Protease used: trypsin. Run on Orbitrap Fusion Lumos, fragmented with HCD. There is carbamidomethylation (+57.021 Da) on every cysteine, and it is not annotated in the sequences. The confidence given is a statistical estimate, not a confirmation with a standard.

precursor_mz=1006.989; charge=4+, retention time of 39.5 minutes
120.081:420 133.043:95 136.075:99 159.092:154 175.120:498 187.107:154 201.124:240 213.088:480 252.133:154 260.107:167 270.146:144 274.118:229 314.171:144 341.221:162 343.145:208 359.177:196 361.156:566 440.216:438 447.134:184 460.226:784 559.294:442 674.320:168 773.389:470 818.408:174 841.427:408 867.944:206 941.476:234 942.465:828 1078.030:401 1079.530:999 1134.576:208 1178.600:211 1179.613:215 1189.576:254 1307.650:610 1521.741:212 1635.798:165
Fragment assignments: 175.12 y1+ +R | 841.43 y7+ | 942.47 y8+ +T | 1079.53 y9+ +H | 1178.60 y10+ +V | 1307.65 y11+ +E | 1521.74 y13+ +N[+0.9840]V | 1635.80 y14+ +N | 818.41 y14++ | 867.94 y15++ +V | 941.48 y16++ +F | 1078.03 y18++ +SW | 1134.58 y19++ +I | 201.12 b2+ +VT | 361.16 b3+ +C | 460.23 b4+ +V | 559.29 b5+ +V | 773.39 b7+ +VD | 1189.58 y20-H2O++ | 343.15 b3-H2O+ | 187.11 int VS | 213.09 int DP | 260.11 int CV | 274.12 int SW | 314.17 int VVD | 341.22 int VQI | 359.18 int CVV | 440.22 int PDVQ | 447.13 int SEDD | 120.08 immonium F | 133.04 immonium C(cam) | 159.09 immonium W | 1179.61 y10+ iso1
Proposed peptide: VTCVVVDVSEDDPDVQISWFVNN[+0.9840]VEVHTAQTQTHR
Confidence in the match: 60%
Alternative assignments: VTCVVVDVSEDDPDVQISWFVN[+0.9840]NVEVHTAQTQTHR 35%
The peaks do not settle the modification site.
Neutral mass: 4023.927 Da